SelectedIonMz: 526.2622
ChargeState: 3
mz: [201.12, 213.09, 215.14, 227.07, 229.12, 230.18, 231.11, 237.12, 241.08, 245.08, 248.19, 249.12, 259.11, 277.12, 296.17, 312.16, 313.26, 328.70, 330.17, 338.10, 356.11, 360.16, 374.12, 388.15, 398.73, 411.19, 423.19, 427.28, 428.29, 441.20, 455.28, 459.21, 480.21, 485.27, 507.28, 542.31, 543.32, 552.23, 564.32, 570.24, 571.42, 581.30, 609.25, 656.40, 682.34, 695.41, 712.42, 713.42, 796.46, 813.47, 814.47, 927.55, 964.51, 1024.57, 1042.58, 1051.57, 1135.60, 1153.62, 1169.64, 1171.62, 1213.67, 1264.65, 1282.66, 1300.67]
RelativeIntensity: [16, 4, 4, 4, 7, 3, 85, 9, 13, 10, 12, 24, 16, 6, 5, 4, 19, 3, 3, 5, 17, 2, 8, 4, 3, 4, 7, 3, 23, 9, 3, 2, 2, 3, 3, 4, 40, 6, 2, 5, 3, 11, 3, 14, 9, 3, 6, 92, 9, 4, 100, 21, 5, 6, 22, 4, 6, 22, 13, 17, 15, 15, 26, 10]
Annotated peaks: 313.26 is y2; 428.29 is y3; 543.32 is y4; 656.40 is y5; 328.70 is y5++; 713.42 is y6; 814.47 is y7; 927.55 is y8; 1042.58 is y9; 1171.62 is y10; 1300.67 is y11; 277.12 is b2; 695.41 is y6-H2O; 796.46 is y7-H2O; 398.73 is y7-H2O++; 455.28 is y8-H2O++; 1024.57 is y9-H2O; 1153.62 is y10-H2O; 1282.66 is y11-H2O; 259.11 is b2-H2O; 388.15 is b3-H2O; 249.12 is a2; 201.12 is int. DL-CO; 215.14 is int. LT; 227.07 is int. ED-H2O; 229.12 is int. DL; 245.08 is int. ED; 312.16 is int. DLT-H2O; 330.17 is int. DLT; 356.11 is int. EED-H2O; 374.12 is int. EED; 459.21 is int. EDLT
Rank 1: EFEEDLTGIDDR(+6)K(+4)
Assignment confidence: 0.99
Bond coverage: 10 of 12
From protein: Retinol-binding protein 1 (RBP1, P09455)
Protein positions: 70-82

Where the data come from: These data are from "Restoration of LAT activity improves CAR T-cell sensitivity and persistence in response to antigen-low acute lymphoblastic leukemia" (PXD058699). Taxonomy: Homo sapiens. SDS/TCEP lysis, SP3 digestion with Lys-C/trypsin, TiO2 then Fe-NTA phosphopeptide enrichment, high-pH C18 fractionation into 12 concatenated fractions; SILAC (light/medium/heavy) analysed on Q Exactive HF-X. enzyme=trypsin. Data acquired on Q Exactive HF-X. Where isotope peaks gave a fragment's charge, it was converted to its singly charged m/z.